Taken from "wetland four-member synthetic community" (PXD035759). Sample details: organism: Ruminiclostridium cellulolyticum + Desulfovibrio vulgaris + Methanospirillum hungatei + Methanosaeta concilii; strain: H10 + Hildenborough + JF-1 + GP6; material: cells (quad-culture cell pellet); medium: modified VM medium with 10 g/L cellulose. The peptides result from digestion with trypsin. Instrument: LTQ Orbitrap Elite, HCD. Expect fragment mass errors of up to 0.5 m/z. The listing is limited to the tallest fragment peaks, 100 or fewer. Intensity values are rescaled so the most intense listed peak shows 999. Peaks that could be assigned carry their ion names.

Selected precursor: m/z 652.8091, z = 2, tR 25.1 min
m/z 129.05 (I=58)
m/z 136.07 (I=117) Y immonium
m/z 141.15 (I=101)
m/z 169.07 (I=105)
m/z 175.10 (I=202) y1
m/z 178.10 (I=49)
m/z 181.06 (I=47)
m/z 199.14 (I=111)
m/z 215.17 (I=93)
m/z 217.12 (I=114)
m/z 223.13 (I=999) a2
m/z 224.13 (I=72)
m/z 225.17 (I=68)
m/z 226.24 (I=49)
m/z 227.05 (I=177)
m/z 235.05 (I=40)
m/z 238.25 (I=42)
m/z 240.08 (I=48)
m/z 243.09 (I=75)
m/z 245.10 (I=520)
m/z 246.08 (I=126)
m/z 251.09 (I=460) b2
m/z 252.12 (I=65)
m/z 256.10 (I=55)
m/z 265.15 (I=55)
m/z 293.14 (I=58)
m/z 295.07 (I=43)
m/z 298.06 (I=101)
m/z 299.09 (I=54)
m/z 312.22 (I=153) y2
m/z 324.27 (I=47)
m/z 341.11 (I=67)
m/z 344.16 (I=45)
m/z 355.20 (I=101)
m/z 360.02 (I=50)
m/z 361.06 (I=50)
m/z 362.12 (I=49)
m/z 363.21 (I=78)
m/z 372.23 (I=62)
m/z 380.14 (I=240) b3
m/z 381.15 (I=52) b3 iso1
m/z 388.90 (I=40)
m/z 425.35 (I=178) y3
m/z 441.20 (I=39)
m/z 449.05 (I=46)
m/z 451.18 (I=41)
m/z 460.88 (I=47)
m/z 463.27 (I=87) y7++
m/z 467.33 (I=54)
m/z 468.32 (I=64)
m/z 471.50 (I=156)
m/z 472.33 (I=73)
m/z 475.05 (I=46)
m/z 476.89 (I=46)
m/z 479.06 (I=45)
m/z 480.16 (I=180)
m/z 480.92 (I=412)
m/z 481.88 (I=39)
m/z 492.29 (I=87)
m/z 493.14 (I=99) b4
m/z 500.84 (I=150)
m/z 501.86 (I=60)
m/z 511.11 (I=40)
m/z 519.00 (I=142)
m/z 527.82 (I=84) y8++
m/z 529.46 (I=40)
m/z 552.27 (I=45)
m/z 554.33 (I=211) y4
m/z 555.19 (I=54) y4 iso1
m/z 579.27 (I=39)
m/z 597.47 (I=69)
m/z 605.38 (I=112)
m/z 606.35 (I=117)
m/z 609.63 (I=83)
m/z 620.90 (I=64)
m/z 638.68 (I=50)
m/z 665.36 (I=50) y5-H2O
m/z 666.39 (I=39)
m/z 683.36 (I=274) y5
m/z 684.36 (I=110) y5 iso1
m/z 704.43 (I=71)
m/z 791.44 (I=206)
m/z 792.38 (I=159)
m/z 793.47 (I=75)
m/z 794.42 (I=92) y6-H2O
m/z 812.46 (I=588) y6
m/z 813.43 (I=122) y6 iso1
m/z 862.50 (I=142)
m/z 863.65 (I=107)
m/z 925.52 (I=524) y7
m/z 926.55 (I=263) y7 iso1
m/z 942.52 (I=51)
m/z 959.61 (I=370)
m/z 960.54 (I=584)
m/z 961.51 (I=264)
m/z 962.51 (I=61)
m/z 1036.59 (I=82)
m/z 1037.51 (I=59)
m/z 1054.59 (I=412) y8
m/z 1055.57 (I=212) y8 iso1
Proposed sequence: SYELEEELHR
Estimated probability: 0.99
Other contenders: none
Cleavages seen: 8 of 9
Measured neutral mass: 1303.604 Da
Order taken from the database: S1-Y2